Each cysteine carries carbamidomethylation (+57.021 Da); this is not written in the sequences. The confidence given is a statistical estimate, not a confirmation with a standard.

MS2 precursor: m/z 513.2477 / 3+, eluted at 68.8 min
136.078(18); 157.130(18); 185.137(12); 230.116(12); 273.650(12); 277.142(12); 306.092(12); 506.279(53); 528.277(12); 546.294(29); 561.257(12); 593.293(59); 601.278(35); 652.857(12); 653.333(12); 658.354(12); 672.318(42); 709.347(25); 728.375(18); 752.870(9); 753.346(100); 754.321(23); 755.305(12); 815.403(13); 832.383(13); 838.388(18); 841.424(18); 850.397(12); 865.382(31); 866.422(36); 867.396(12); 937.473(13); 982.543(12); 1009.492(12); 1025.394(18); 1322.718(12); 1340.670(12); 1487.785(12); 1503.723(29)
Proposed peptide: GCALQAAICSPAYR (prob. 90%)
Formula: C64H104N20O20S2 | Theoretical neutral mass: 1536.7177 Da | Precursor mass error: +2.3 ppm | Explained intensity: 43% | Cleavages seen: 5 of 13 | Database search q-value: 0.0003 | Taxon: Fasciola hepatica | Residues whose order the peaks leave open: G1-A6, P11-R14
What each peak is:
506.279  y(4)
593.293  y(5)
753.346  y(6)
866.422  y(7)
937.473  y(8)
601.278  b(6)
672.318  b(7)
136.078  imm(Y)

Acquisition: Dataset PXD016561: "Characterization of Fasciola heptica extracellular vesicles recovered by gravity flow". Sample species: Fasciola hepatica. The study characterises the protein cargo of extracellular vesicles released in vitro by adult Fasciola hepatica and isolated by a gravity flow dialysis method, comparing it with vesicles from differential centrifugation, and tests their immunomodulatory effects on murine dendritic cells. The deposited data are a shotgun proteomics identification of the gravity-flow vesicles. Sample details: material: extracellular vesicles from excretory-secretory products; time: adult stage, 5 h culture; extract: gravity flow dialysis isolation. Digestion protease: trypsin.